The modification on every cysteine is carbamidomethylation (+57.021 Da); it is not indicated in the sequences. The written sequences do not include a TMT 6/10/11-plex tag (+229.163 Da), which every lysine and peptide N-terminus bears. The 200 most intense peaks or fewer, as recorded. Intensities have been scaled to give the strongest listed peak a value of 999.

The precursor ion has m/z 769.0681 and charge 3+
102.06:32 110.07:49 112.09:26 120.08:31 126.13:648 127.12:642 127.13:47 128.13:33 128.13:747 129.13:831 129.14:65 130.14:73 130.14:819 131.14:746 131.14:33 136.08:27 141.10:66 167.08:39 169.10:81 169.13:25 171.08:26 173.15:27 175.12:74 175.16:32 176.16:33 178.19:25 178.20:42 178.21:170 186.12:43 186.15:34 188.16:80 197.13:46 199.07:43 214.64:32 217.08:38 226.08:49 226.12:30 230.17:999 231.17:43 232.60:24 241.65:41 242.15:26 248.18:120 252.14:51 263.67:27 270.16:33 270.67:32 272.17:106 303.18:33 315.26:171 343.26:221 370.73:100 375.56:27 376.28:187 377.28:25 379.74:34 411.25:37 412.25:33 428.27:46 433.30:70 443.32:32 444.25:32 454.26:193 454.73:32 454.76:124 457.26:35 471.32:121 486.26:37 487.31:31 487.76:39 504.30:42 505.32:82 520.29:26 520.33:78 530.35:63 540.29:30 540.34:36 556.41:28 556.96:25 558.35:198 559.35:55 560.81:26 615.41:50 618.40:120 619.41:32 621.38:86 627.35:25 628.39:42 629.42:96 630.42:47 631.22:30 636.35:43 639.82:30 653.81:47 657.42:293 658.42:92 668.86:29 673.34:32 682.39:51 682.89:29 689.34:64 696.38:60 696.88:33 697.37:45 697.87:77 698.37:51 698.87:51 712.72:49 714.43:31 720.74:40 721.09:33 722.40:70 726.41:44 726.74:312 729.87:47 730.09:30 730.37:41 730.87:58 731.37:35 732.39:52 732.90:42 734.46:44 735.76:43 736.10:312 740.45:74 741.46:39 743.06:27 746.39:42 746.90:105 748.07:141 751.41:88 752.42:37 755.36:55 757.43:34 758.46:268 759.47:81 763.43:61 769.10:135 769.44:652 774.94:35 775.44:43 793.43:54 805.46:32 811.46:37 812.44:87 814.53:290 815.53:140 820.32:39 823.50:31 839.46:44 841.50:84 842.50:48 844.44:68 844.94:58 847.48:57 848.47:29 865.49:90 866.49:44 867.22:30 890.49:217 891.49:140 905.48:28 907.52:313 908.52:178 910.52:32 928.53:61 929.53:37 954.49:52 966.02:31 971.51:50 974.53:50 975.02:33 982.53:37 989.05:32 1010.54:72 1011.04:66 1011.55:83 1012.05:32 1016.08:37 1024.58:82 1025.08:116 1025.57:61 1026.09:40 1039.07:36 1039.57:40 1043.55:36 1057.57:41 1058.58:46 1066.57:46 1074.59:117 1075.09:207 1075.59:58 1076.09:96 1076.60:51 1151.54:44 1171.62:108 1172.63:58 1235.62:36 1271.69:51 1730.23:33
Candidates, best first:
1. IQSVTM[+15.9949]SENVPAM[+15.9949]VERPR (confidence 99%)
Elemental formula: C93[13C]4H166N27[15N]O32S2
Calculated mass: 2304.1769 Da
Mass error: +2.4 ppm
Intensity explained: 51%
Cleavages seen: 10 of 17
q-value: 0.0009
Protein's organism: Felis catus
Labelled peaks:
102.06,imm E
112.09,imm R-NH3
126.13,reporter
127.12,reporter
127.13,reporter
128.13,reporter
128.13,reporter
129.13,reporter
129.14,reporter
130.14,reporter
130.14,reporter
131.14,reporter
131.14,reporter
175.12,y1+
214.64,y3++
230.17,intact tag
231.17,intact tag isotope
270.16,y4-H2O++
272.17,y2+
315.26,a1+
343.26,b1+
411.25,y3-NH3+
428.27,y3+
443.32,a2+
454.26,y8-CH4SO++
454.76,y8-CH4SO++ isotope
471.32,b2+
486.26,y8++
530.35,a3+
540.29,y4-NH3+
540.34,b3-H2O+
558.35,b3+
559.35,b3+ isotope
629.42,a4+
630.42,a4+ isotope
657.42,b4+
658.42,b4+ isotope
740.45,b5-H2O+
741.46,b5-H2O+ isotope
758.46,b5+
759.47,b5+ isotope
841.50,b6-CH4SO+
842.50,b6-CH4SO+ isotope
907.52,y8-CH4SO+
908.52,y8-CH4SO+ isotope
928.53,b7-CH4SO+
954.49,y8-NH3+
971.51,y8+
974.53,b7-H2O+
1057.57,b8-CH4SO+
1058.58,b8-CH4SO+ isotope
1171.62,b9-CH4SO+
1172.63,b9-CH4SO+ isotope
1235.62,b9+

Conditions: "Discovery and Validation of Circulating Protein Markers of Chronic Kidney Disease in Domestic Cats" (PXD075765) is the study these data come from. The material is from Felis catus. The digesting enzyme was trypsin. Spectra were acquired on Orbitrap Fusion Lumos.